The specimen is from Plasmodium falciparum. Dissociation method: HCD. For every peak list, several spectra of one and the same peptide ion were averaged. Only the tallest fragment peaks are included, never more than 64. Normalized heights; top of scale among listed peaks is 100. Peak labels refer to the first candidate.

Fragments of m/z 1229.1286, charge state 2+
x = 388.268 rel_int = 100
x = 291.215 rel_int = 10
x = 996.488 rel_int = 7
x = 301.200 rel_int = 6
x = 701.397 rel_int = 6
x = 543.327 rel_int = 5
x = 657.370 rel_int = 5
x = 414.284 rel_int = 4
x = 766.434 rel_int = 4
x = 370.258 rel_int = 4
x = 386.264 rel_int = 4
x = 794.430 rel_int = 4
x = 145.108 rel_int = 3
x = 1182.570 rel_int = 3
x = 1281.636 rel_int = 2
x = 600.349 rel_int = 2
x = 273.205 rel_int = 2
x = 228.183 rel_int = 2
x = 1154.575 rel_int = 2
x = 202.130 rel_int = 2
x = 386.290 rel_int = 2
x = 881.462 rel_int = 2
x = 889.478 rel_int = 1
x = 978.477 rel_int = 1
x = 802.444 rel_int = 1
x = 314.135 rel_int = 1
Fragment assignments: 291.215 (y1); 388.268 (y2); 701.397 (y5); 802.444 (y6); 889.478 (y7); 202.130 (b1); 301.200 (b2); 414.284 (b3); 543.327 (b4); 600.349 (b5); 657.370 (b6); 794.430 (b7); 881.462 (b8); 996.488 (b9); 1182.570 (b10); 1281.636 (b11); 370.258 (y2-H2O); 978.477 (b9-H2O); 273.205 (a2); 386.290 (a3); 766.434 (a7); 1154.575 (a10); 314.135 (internal-PTD); 145.108 (intact tag)
Peptide: (itraq4)-GVLEGGHSDWVTSVSTPTDPK(itraq4), probability 0.99
Theoretical neutral mass: 2456.2427 Da; Intensity explained: 97%; Order not fixed by the main ion series: T12-V14, P17-D19